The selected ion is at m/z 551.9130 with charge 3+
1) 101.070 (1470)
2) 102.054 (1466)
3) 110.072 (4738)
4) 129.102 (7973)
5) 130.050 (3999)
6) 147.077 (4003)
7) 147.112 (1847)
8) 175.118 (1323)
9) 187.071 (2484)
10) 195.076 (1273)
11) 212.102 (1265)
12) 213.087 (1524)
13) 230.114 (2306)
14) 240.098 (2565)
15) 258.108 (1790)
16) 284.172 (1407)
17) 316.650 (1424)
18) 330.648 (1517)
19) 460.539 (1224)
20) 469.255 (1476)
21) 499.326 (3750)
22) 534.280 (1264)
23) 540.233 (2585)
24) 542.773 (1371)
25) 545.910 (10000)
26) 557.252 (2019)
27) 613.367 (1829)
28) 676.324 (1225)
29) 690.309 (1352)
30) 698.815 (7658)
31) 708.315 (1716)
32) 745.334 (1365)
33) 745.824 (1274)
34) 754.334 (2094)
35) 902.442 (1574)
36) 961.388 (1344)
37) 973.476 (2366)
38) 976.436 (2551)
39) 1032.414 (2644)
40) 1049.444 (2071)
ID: QEPWHGENAKGESGQ
Match confidence: 90%
Chemical formula: C69H100N22O26
Calculated mass: 1652.7179 Da
Cleavages seen: 6 of 14
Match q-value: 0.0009
Order not fixed by the main ion series: Q1-E2, P3-W4, G6-N8, K10-G14
Assignments: 101.070 (a1); 102.054 (E immonium); 110.072 (H immonium); 130.050 (y1-NH3); 147.077 (y1); 187.071 (y2-NH3); 230.114 (a2); 240.098 (b2-H2O); 258.108 (b2); 330.648 (b5-H2O^2); 545.910 (precursor-H2O^3); 557.252 (y11^2); 676.324 (y7); 690.309 (y13-NH3^2); 698.815 (y13^2); 745.334 (b14-H2O^2); 745.824 (b14-NH3^2); 754.334 (b14^2); 961.388 (b8-NH3); 976.436 (y10); 1032.414 (b9-NH3); 1049.444 (b9)

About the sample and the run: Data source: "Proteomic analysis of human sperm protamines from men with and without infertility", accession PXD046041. Species of origin: Homo sapiens. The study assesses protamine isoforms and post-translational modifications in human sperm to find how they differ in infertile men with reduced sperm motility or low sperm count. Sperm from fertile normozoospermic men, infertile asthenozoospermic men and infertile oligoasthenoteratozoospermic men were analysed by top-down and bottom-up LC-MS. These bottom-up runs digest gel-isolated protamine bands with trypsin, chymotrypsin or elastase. The sample: material: sperm; extract: acid-extracted protamines, gel bands of protamine 1 and 2. Proteolysis: trypsin. Acquisition instrument: Orbitrap Fusion Lumos.